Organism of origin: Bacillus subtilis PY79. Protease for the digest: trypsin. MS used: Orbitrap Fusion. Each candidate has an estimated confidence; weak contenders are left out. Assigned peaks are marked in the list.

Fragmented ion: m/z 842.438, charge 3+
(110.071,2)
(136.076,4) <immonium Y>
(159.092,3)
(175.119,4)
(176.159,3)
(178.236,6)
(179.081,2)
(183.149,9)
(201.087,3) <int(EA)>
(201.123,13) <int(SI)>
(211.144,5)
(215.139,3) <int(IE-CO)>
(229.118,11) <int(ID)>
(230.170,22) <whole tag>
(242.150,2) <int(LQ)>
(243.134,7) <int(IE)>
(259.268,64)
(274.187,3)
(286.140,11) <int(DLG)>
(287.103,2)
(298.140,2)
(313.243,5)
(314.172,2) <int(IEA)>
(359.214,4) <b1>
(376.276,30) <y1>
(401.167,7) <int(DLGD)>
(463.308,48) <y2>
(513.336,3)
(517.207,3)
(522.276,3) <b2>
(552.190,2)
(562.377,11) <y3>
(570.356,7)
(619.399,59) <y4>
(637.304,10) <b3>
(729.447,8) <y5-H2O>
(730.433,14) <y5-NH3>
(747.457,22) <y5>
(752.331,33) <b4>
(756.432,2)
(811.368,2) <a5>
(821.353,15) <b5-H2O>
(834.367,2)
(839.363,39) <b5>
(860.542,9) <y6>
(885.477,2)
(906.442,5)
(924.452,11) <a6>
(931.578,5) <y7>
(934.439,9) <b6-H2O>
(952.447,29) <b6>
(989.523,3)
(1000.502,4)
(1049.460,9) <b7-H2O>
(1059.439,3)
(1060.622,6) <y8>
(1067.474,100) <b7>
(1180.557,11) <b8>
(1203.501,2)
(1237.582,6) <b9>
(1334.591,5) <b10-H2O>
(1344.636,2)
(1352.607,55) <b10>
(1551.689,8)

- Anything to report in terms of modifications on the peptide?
  Yes, this peptide has a TMT 6/10/11-plex tag on the N-terminus and a TMT 6/10/11-plex tag on K19.

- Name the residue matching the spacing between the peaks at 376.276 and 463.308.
  Delta = 87.032; match: serine (S) (residue mass 87.032).

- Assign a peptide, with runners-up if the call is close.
  [+229.1629]-EYDDSIDLGDIEALQGVSK[+229.1629] (0.99)

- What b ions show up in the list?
  b1, b2, b3, b4, b5, b6, b7, b8, b9 and b10.

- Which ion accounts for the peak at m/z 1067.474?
  Ion b7 is the peak at m/z 1067.474: the first 7 residues (EYDDSID), charge 1+.

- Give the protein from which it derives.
  Zinc-dependent sulfurtransferase SufU (sufU, O32163), residues 103 to 121.

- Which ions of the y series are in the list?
  y1, y2, y3, y4, y5, y6, y7 and y8.